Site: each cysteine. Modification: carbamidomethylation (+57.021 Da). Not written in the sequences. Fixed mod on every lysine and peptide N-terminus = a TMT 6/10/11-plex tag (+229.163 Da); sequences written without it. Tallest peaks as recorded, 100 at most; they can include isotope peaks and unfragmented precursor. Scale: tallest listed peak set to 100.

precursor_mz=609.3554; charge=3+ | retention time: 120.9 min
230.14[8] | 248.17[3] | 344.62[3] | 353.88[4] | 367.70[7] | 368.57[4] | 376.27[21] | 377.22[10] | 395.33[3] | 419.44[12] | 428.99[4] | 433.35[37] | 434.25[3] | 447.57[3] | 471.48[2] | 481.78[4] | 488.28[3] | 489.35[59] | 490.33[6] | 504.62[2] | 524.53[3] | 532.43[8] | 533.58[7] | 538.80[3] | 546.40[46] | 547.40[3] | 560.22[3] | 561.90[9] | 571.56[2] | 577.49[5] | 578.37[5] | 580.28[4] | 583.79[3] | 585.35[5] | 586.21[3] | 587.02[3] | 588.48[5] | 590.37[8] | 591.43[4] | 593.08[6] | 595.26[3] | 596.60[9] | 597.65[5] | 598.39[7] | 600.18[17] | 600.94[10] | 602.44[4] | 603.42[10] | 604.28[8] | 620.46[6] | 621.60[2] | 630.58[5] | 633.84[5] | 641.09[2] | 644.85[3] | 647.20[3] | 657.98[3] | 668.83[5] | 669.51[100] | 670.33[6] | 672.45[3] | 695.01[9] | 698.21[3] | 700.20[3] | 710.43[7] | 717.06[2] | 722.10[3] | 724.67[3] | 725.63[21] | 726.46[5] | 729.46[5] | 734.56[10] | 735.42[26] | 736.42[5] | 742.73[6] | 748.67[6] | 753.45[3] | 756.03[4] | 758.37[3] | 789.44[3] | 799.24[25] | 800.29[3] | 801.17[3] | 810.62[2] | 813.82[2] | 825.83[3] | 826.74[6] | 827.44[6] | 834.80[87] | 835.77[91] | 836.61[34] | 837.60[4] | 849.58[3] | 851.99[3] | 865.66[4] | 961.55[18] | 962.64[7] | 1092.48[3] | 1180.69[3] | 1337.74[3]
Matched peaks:
| m/z | ion |
|---|---|
| 376.27 | y1 |
| 489.35 | y2 |
| 735.42 | y4 |
| 961.55 | y6 |
| 1092.48 | y7 |
| 725.63 | y8 2+ |
| 734.56 | b2 |
| 865.66 | b3 |
| 546.40 | b5 2+ |
| 1337.74 | b7 |
| 669.51 | b7 2+ |
| 490.33 | y2 13C |
| 736.42 | y4 13C |
Ranked matches: {"FKMPEMDLK": "99%"}
Elemental formula: C75[13C]12H143N14[15N]3O20S2
Error: -0.4 ppm
Matched intensity: 33%
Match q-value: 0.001
From protein: Protein AHNAK2 (AHNAK2, Q8IVF2)
Position in protein: 2574-2582
Protein's organism: Homo sapiens
Precursor neutral mass: 1825.044 Da
Specificity: one end was not made by the enzyme
Order not shown by the fragments: P4-E5, M6-D7

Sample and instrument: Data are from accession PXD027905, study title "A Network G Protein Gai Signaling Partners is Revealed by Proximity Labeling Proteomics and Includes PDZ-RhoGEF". Organism of origin: Homo sapiens. Proteins were proteolysed with trypsin. Instrument: Orbitrap Fusion, CID. MS2 resolution: low (0.5 m/z tolerance).